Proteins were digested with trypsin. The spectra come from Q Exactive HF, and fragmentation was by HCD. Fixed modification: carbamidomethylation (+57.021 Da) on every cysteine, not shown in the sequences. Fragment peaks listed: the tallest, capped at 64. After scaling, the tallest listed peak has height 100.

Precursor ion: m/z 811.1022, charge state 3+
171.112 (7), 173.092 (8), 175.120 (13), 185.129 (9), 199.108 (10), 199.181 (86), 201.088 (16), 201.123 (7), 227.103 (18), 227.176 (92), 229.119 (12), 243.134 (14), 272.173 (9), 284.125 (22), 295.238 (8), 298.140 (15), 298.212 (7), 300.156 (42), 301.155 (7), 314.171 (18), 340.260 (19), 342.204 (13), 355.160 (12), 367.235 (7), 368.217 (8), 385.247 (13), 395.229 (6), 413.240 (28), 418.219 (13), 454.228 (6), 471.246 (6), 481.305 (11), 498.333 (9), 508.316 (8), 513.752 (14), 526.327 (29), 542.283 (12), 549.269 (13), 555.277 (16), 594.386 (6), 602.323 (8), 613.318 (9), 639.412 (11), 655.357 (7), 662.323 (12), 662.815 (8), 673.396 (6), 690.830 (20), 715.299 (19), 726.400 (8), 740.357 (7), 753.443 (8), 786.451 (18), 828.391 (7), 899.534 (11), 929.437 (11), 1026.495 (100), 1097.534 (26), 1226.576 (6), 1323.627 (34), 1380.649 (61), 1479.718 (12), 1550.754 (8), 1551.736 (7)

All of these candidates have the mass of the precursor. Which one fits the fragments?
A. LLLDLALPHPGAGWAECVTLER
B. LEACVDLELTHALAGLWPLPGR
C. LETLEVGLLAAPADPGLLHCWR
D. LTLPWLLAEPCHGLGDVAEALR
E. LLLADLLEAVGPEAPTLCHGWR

Result: E, LLLADLLEAVGPEAPTLCHGWR.

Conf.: 0.99
Matched peaks:
* 175.120 = y1 +R
* 418.219 = y3 +GW
* 555.277 = y4 +H
* 715.299 = y5 +C
* 828.391 = y6 +L
* 929.437 = y7 +T
* 1026.495 = y8 +P
* 513.752 = y8++
* 1097.534 = y9 +A
* 549.269 = y9++
* 1226.576 = y10 +E
* 1323.627 = y11 +P
* 662.323 = y11++
* 1380.649 = y12 +G
* 690.830 = y12++
* 1479.718 = y13 +V
* 740.357 = y13++
* 1550.754 = y14 +A
* 227.176 = b2 +LL
* 340.260 = b3 +L
* 526.327 = b5 +AD
* 639.412 = b6 +L
* 508.316 = b5-H2O
* 199.181 = a2
* 171.112 = internal-AV
* 173.092 = internal-EA-CO
* 185.129 = internal-LA
* 199.108 = internal-PT
* 201.088 = internal-EA
* 201.123 = internal-DL-CO
* 227.103 = internal-PE
* 229.119 = internal-DL
* 243.134 = internal-LE
* 284.125 = internal-GPE
* 298.140 = internal-PEA
* 298.212 = internal-LLA
* 300.156 = internal-LAD
* 314.171 = internal-LEA
* 342.204 = internal-DLL
* 355.160 = internal-GPEA
* 413.240 = internal-LLAD
* 471.246 = internal-DLLE